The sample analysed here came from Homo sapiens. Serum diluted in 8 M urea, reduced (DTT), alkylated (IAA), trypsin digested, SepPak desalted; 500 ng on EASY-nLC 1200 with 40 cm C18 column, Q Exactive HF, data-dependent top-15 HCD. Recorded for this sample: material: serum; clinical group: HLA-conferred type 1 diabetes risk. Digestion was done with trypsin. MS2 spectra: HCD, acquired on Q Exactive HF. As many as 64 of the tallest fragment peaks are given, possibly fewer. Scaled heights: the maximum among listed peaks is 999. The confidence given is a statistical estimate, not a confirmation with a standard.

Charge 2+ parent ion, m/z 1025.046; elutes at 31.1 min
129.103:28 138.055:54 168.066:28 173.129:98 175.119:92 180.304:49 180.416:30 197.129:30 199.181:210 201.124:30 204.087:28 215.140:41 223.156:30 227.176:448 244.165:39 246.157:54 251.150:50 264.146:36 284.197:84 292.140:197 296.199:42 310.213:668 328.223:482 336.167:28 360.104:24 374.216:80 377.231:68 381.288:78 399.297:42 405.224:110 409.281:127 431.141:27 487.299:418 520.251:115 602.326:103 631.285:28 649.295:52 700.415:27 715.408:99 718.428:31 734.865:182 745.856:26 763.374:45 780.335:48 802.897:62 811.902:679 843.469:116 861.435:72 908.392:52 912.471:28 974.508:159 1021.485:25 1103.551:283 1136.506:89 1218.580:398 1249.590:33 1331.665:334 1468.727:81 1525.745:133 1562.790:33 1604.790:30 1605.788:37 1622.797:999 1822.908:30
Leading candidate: ILTVPGHLDEMQLDIQAR
Probability correct: 99%
Matched intensity: 88%
Bond coverage: 16 of 17
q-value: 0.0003
Residues whose order the peaks leave open: none
Annotated peaks: 175.12: y1 | 246.16: y2 | 374.22: y3 | 487.30: y4 | 602.33: y5 | 715.41: y6 | 843.47: y7 | 974.51: y8 | 1103.55: y9 | 1218.58: y10 | 1331.67: y11 | 1468.73: y12 | 734.87: y12++ | 1525.75: y13 | 763.37: y13++ | 1622.80: y14 | 811.90: y14++ | 861.44: y15++ | 1822.91: y16 | 227.18: b2 | 328.22: b3 | 718.43: b7 | 1562.79: b14 | 1604.79: y14-H2O | 802.90: y14-H2O++ | 310.21: b3-H2O | 409.28: b4-H2O | 700.42: b7-H2O | 199.18: a2 | 173.13: int(TV-CO) | 197.13: int(VP) | 201.12: int(TV) | 215.14: int(LT) | 223.16: int(HL-CO) | 251.15: int(HL) | 292.14: int(PGH) | 405.22: int(PGHL) | 520.25: int(PGHLD) | 649.30: int(PGHLDE) | 1605.79: y14-H2O isotope